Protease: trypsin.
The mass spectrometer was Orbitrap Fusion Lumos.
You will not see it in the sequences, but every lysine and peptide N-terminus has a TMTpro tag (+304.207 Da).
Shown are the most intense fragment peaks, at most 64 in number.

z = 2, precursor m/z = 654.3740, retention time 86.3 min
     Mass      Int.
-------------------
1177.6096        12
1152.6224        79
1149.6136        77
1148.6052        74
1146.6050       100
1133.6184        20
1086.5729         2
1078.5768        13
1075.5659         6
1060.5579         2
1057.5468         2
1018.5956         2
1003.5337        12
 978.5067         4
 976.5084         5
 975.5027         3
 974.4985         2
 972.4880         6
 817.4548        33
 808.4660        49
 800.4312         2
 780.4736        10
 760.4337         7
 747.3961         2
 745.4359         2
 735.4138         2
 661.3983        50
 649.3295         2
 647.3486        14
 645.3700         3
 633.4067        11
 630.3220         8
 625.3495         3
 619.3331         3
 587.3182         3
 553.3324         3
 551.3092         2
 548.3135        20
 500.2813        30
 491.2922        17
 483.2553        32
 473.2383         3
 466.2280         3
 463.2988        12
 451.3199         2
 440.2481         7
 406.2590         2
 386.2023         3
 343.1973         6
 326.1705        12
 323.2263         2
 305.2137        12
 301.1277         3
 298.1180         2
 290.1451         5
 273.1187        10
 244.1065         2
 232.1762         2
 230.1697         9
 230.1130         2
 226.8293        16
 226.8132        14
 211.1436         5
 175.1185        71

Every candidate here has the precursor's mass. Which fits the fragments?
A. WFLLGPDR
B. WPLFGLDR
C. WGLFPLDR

Candidate C. Match counts for b and y ions: 6 for A, 6 for B and 12 for C.

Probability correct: 99%
Assigned peaks: y1 at 175.1185 | b3 at 661.3983 | b4 at 808.4660 | y7 at 817.4548 | y4-NH3 at 483.2553 | y4 at 500.2813 | b7 at 1133.6184 | b2 at 548.3135 | b1 at 491.2922 | y5 at 647.3486 | internal PLD at 326.1705 | a1 at 463.2988 | cleaved tag at 305.2137 | a3 at 633.4067 | y2-NH3 at 273.1187 | a4 at 780.4736 | y5-NH3 at 630.3220 | y6 at 760.4337 | internal PL at 211.1436 | y2 at 290.1451 | internal FPLD at 473.2383 | y3-NH3 at 386.2023 | precursor-H2O^2 at 645.3700 | y7-NH3 at 800.4312 | b6 at 1018.5956